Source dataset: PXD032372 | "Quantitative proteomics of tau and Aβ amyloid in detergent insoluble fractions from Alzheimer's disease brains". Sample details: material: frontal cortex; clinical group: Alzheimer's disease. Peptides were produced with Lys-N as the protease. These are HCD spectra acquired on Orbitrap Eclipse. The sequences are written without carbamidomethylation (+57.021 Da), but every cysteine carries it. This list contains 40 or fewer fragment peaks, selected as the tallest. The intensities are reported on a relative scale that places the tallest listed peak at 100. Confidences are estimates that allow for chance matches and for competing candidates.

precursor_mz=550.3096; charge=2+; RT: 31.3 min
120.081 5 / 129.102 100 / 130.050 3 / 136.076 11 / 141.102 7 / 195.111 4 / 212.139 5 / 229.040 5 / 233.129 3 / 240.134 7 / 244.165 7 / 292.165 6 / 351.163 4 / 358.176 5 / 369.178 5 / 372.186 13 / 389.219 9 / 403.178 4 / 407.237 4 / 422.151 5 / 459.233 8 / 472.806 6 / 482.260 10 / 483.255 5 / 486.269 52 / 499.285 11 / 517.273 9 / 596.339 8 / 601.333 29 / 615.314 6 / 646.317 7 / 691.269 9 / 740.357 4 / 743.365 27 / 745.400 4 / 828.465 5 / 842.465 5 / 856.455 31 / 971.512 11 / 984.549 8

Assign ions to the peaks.
y(2) +KP 244.165, y(5) +PPY 601.333, y(8) +EIQ 971.512, b(4) 499.285, b(5) +P 596.339, b(7) +PY 856.455, b(8) +K 984.549, y(3)-H2O 389.219, y(4)-H2O 486.269, b(2)-H2O 240.134, b(4)-NH3 482.260, a(7) 828.465, PP internal 195.111, YK internal 292.165, PPY internal 358.176, Imm-Y 136.076

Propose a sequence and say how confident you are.
KEIQPPYKP
Posterior probability: 99%
Other candidates: -
Probable second peptide in the scan: KM[+15.9949]NEDGLTPEQRVD, 3+, precursor 549.92. Ions: y(4) 517.273, y(5) 646.317, b(6) 691.269, y(6) 743.365